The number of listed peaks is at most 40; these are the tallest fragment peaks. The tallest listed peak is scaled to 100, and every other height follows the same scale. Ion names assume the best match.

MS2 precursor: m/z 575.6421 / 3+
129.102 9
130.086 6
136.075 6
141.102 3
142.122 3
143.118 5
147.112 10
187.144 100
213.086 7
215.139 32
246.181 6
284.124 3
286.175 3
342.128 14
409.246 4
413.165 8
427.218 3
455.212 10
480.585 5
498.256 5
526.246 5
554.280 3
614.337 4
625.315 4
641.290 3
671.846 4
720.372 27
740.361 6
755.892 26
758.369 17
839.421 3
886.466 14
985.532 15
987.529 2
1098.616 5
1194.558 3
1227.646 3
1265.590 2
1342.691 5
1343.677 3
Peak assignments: [(147.112, "y1"), (246.181, "y2"), (409.246, "y3"), (758.369, "y6"), (886.466, "y7"), (985.532, "y8"), (1098.616, "y9"), (614.337, "y10^2"), (1342.691, "y11"), (671.846, "y11^2"), (720.372, "y12^2"), (480.585, "y12^3"), (755.892, "y13^2"), (215.139, "b2"), (286.175, "b3"), (498.256, "b5"), (129.102, "y1-18"), (130.086, "y1-17"), (187.144, "a2"), (213.086, "internal PD"), (284.124, "internal APD"), (342.128, "internal PDE"), (413.165, "internal APDE"), (455.212, "internal PDEI"), (554.280, "internal PDEIV"), (136.075, "immonium Y")]
Plausible peptides: {"TLAPDEIVKGYEYVK": 0.99}
Modified residues: none; Formula: C80H125N17O25; Calculated monoisotopic mass: 1723.9033 Da; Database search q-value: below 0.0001; Measured neutral mass: 1723.904 Da

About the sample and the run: The biological source of the sample is Bacillus atrophaeus ATCC 9372. Sample details: strain: ATCC 9372; material: spores; extract: SDS-PAGE single band, trypsin digest. Protein cleavage by trypsin. Measurements were performed with Q Exactive HF as the instrument.